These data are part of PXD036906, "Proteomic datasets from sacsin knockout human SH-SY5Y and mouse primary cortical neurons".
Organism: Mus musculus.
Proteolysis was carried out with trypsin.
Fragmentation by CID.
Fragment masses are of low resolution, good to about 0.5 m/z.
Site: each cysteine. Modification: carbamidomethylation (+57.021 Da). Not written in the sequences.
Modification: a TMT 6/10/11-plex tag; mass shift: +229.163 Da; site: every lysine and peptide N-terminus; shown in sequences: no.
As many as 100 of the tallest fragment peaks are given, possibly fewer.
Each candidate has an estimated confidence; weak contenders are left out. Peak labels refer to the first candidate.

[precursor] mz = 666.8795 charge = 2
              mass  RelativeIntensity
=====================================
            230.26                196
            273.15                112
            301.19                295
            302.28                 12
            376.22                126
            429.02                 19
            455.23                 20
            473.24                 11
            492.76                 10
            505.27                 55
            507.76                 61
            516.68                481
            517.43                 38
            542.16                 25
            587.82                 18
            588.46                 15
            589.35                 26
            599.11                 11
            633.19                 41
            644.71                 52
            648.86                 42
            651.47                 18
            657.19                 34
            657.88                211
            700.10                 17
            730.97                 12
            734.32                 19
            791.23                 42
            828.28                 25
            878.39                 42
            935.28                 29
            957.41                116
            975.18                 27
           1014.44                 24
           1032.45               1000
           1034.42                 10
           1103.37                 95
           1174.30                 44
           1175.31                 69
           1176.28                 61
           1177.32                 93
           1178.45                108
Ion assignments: y1 = 376.22 | y2 = 505.27 | y3 = 633.19 | y5 = 791.23 | y6 = 878.39 | y7 = 935.28 | y8 = 1032.45 | y8(2+) = 516.68 | b1 = 301.19 | b3 = 455.23 | b4 = 542.16 | b7 = 828.28 | b8 = 957.41 | y8-H2O = 1014.44 | y8-H2O(2+) = 507.76 | a1 = 273.15 | p-H2O(2+) = 657.88
First choice: APGSGTQEK
Assignment confidence: 99%
Runners-up: n/a
Calculated monoisotopic mass: 1331.7451 Da
Error: -0.5 ppm
Matched intensity: 72%
Backbone bonds with an ion: 7 of 8
Measured neutral mass: 1331.744 Da
Residues the ladder does not order: G5-T6